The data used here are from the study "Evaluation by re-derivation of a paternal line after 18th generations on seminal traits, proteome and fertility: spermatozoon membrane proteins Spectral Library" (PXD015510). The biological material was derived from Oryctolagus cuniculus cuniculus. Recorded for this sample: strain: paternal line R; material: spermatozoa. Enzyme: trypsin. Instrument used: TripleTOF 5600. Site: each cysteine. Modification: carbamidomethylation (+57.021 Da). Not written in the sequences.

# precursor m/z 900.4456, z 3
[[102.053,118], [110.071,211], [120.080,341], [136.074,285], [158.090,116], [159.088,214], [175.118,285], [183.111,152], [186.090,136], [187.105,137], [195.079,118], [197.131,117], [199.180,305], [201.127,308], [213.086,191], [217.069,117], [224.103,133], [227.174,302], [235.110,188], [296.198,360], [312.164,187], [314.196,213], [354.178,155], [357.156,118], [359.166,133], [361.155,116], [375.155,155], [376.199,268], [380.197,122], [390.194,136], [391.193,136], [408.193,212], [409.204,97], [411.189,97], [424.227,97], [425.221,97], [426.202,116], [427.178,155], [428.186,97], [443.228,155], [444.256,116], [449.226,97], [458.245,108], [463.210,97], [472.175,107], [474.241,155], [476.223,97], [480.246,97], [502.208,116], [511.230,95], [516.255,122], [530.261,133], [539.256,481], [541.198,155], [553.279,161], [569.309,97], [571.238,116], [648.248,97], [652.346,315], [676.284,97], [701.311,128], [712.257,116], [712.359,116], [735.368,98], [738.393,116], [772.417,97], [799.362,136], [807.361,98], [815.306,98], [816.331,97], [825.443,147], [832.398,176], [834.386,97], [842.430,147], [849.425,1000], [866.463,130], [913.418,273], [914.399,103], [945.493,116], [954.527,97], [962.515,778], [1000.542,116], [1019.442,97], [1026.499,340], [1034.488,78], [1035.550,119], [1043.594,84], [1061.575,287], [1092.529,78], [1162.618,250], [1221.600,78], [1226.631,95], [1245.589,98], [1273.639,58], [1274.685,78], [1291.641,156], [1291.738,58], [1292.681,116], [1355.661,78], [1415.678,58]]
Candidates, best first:
#1 LISVGQASSEASDVETVINM[Oxidation]LYNSR (confidence 90%)
Mods: oxidation on M20 | Elemental formula: C113H187N31O43S | Source protein: Sperm equatorial segment protein 1 (SPESP1, G1TZA8) | Position in protein: 277-301 | Protein's organism: Oryctolagus cuniculus | Order not shown by the fragments: S3-D13, T16-V17, N19-M20, N23-S24
Labelled peaks: 175.118 (y1); 376.199 (y3); 539.256 (y4); 652.346 (y5); 913.418 (y7); 1026.499 (y8); 1226.631 (y10); 1355.661 (y11); 227.174 (b2); 1245.589 (b13); 158.090 (y1-NH3); 359.166 (y3-NH3); 849.425 (y7-CH4SO); 1061.575 (y9-CH4SO); 1162.618 (y10-CH4SO); 296.198 (b3-H2O); 825.443 (b9-H2O); 199.180 (a2); 102.053 (immonium E); 136.074 (immonium Y)